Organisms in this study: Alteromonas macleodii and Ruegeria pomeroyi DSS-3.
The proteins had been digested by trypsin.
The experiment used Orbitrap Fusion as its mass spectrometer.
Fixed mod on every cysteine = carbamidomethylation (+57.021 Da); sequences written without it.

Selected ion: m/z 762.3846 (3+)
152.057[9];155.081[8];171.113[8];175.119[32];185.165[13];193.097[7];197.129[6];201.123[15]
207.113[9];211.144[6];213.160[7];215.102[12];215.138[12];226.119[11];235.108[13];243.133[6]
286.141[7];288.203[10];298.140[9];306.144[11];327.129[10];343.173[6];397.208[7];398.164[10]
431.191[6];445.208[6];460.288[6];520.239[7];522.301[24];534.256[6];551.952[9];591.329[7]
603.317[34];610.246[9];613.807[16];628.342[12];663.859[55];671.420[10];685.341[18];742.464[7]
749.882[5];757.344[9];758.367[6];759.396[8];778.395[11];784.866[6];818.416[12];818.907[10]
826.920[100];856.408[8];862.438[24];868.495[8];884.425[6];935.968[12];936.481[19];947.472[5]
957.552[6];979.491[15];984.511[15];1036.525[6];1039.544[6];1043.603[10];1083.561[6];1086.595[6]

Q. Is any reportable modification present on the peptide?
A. Negative.

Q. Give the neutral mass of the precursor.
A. 2284.132 Da; that is (m/z − 1.00728) times 3.

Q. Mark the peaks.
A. 155.081 is int PG; 171.113 is int VA; 175.119 is y_1; 201.123 is int IS; 207.113 is int SF-CO; 215.102 is b_2; 215.138 is int EL-CO; 226.119 is int APG; 235.108 is int SF; 243.133 is int EL; 306.144 is int SFA; 327.129 is int PGGD; 397.208 is b_4-H2O; 398.164 is int PGGDA; 522.301 is y_9 2+; 628.342 is y_11 2+; 663.859 is y_12 2+; 749.882 is y_14 2+; 778.395 is y_15 2+; 826.920 is y_16 2+; 862.438 is y_17 2+; 935.968 is y_18 2+; 979.491 is y_19 2+; 1043.603 is y_9

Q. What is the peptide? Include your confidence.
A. VDISFAPGGDAPDAQTVAELRR
Chance of being right: 0.90
Could also be: none

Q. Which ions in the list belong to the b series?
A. b2.

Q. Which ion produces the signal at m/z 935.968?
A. m/z 935.968 is labelled y_18 2+, which refers to the last 18 residues (FAPGGDAPDAQTVAELRR), charge 2+.

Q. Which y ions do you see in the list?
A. y1, y9, y11, y12, y14, y15, y16, y17, y18 and y19.

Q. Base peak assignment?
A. m/z 826.920, ion y_16 2+, the last 16 residues (PGGDAPDAQTVAELRR), charge 2+.